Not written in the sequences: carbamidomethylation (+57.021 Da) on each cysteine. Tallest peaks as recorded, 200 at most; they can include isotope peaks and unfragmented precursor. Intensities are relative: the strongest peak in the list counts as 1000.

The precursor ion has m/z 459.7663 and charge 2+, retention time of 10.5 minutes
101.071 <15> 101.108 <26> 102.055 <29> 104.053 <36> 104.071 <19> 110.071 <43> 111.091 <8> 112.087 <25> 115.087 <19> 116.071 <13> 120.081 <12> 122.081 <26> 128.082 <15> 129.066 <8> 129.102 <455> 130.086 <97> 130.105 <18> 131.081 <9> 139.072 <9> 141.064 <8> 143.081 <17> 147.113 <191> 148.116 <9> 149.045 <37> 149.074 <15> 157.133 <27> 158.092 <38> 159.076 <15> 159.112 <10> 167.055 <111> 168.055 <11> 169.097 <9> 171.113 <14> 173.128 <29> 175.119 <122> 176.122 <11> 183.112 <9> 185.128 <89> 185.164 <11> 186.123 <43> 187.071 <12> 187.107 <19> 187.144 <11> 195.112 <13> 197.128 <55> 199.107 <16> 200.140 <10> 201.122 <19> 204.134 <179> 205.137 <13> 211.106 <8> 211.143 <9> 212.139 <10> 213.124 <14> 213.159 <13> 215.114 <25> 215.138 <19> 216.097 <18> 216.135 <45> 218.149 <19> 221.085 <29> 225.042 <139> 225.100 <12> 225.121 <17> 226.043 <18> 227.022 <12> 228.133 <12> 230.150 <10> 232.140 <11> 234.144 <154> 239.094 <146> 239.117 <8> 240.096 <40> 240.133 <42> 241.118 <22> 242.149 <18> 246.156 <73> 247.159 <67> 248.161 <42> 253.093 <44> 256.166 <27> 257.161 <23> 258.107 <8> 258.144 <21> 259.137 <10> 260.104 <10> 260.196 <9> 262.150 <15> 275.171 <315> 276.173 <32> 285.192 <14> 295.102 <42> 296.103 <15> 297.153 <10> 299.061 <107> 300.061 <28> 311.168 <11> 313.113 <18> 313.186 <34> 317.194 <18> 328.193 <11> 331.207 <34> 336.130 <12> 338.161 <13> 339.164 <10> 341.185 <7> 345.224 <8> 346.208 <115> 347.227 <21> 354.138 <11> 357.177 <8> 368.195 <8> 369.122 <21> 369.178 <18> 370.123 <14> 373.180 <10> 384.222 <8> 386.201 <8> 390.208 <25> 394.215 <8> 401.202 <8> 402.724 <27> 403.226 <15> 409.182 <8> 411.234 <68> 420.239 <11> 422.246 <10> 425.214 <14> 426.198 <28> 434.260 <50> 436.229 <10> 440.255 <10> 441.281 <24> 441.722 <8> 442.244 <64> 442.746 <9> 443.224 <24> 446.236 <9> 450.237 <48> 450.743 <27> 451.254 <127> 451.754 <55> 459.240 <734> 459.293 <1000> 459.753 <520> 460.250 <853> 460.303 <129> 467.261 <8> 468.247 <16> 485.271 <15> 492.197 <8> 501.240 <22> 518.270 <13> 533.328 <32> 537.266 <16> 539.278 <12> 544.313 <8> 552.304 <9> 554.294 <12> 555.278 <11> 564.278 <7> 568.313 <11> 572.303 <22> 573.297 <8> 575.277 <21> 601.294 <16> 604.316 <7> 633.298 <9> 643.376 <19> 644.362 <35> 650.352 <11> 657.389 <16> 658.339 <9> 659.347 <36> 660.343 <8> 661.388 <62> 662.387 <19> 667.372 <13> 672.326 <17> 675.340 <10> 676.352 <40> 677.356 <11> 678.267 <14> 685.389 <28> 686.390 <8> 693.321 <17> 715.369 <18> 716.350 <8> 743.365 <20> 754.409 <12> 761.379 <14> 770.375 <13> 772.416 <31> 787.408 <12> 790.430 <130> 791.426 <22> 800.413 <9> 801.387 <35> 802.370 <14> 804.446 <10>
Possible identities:
#1 KEQVSISK (99%)
Modifications: none; Calculated mass: 917.5182 Da; Precursor mass error: -0.2 ppm; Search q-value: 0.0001
Matched peaks:
| m/z | ion |
|---|---|
| 101.07 | imm(Q) |
| 101.11 | a(1) |
| 102.06 | imm(E) |
| 129.10 | y(1)-H2O |
| 130.09 | y(1)-NH3 |
| 130.11 | y(1)-H2O isotope |
| 147.11 | y(1) |
| 148.12 | y(1) isotope |
| 216.14 | y(2)-H2O |
| 230.15 | a(2) |
| 234.14 | y(2) |
| 240.13 | b(2)-H2O |
| 241.12 | b(2)-NH3 |
| 258.14 | b(2) |
| 339.16 | int EQV-H2O |
| 347.23 | y(3) |
| 357.18 | int EQV |
| 368.20 | b(3)-H2O |
| 369.18 | b(3)-NH3 |
| 386.20 | b(3) |
| 434.26 | y(4) |
| 451.25 | parent-NH3 2+ |
| 451.75 | parent-NH3 2+ isotope |
| 467.26 | b(4)-H2O |
| 468.25 | b(4)-NH3 |
| 485.27 | b(4) |
| 533.33 | y(5) |
| 554.29 | b(5)-H2O |
| 555.28 | b(5)-NH3 |
| 572.30 | b(5) |
| 643.38 | y(6)-H2O |
| 644.36 | y(6)-NH3 |
| 657.39 | a(6) |
| 661.39 | y(6) |
| 662.39 | y(6) isotope |
| 667.37 | b(6)-H2O |
| 685.39 | b(6) |
| 686.39 | b(6) isotope |
| 754.41 | b(7)-H2O |
| 772.42 | b(7) |
| 790.43 | y(7) |
| 791.43 | y(7) isotope |

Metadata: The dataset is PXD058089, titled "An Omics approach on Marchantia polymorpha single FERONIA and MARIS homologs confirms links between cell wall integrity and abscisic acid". This one is from Marchantia polymorpha. Conditions of this sample: run type: fraction series; material: thallus with rhizoids; pooled conditions: Tak-1, Tak-2, Mpfer-1, Mpmri-1; extract: strong cation exchange fractionation; fraction: SCX fraction 6. Digestion of the proteins employed trypsin. The instrument was Q Exactive Plus, and the fragmentation method was HCD.